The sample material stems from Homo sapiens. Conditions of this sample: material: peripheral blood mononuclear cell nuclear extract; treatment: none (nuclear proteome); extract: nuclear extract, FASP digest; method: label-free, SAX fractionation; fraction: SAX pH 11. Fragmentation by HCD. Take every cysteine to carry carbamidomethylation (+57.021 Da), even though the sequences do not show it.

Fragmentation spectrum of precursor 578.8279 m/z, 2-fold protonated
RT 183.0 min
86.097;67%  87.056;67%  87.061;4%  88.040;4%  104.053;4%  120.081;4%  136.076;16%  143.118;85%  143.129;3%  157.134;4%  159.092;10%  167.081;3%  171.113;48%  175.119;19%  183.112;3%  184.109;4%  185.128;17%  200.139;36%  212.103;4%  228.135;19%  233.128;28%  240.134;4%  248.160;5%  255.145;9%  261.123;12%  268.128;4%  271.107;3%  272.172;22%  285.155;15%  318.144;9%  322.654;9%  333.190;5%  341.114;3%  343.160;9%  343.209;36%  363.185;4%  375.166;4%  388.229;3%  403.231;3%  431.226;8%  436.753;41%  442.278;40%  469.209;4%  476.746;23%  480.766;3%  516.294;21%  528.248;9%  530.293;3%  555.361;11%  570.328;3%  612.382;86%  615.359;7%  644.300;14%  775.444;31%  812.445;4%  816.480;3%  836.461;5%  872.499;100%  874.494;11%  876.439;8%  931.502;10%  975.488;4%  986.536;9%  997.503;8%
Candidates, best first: {"GLNPYGLVAPR": 0.99}
Mods: none; Calculated mass: 1155.6400 Da; Precursor error: +1.0 ppm; Source protein: Fermitin family homolog 3 (FERMT3, Q86UX7); Location: 500-510; Observed mass: 1155.641 Da; Order not shown by the fragments: G1-L2
Assigned peaks:
- immonium L/I, 86.10
- immonium N, 87.06
- immonium Y, 136.08
- a2, 143.12
- b2, 171.11
- y1, 175.12
- int(NP-CO), 184.11
- int(LN-CO), 200.14
- int(NP), 212.10
- int(LN), 228.14
- int(PY-CO), 233.13
- y2-NH3, 255.15
- int(PY), 261.12
- b3-NH3, 268.13
- y2, 272.17
- b3, 285.16
- int(PYG), 318.14
- y3, 343.21
- int(NPY), 375.17
- y7++, 388.23
- int(PYGL), 431.23
- y8++, 436.75
- y4, 442.28
- b5-NH3, 528.25
- int(PYGLV), 530.29
- y5, 555.36
- y6, 612.38
- y7, 775.44
- y8, 872.50
- y9, 986.54